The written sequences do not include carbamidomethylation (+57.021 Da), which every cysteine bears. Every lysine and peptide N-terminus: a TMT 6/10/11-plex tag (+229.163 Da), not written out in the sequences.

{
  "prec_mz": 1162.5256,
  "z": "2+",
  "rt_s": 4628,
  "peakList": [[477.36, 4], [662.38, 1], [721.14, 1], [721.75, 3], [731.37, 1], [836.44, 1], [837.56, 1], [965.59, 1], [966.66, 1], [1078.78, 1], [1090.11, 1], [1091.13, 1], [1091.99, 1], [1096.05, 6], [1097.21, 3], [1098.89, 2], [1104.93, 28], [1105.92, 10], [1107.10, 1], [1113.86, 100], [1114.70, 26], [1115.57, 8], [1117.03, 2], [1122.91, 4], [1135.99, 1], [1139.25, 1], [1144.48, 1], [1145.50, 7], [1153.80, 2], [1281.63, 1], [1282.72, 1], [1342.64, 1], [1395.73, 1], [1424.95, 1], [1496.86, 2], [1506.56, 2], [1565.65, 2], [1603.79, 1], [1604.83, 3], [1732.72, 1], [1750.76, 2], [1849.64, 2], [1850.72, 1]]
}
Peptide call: ESSES(+79.97)TNTTIEDEDTK
Probability: 50%
Competing matches: ESSEST(+79.97)NTTIEDEDTK (20%); ESSESTNT(+79.97)TIEDEDTK (15%)
Protein match: Calcium/calmodulin-dependent protein kinase type II subunit alpha (Camk2a, P11798); Location: 329-344; Organism: Mus musculus; Neutral mass: 2323.037 Da
Interpreted peaks, assuming the first:
477.36: y2
1145.50: b8
731.37: b5-H3PO4
1113.86: precursor-H3PO4^2+

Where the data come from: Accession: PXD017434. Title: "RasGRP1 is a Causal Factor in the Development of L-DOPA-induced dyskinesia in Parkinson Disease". The sample was prepared from Mus musculus. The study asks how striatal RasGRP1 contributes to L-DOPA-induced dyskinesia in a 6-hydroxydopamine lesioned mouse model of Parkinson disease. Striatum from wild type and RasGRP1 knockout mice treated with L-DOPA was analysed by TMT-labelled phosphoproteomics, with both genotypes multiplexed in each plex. Experimental condition: material: striatum; treatment: L-DOPA; extract: phosphopeptide enrichment (Fe-NTA). Digestion was done with trypsin. Spectra from Orbitrap Fusion, fragmentation method CID. Fragment m/z values are accurate only to about 0.5.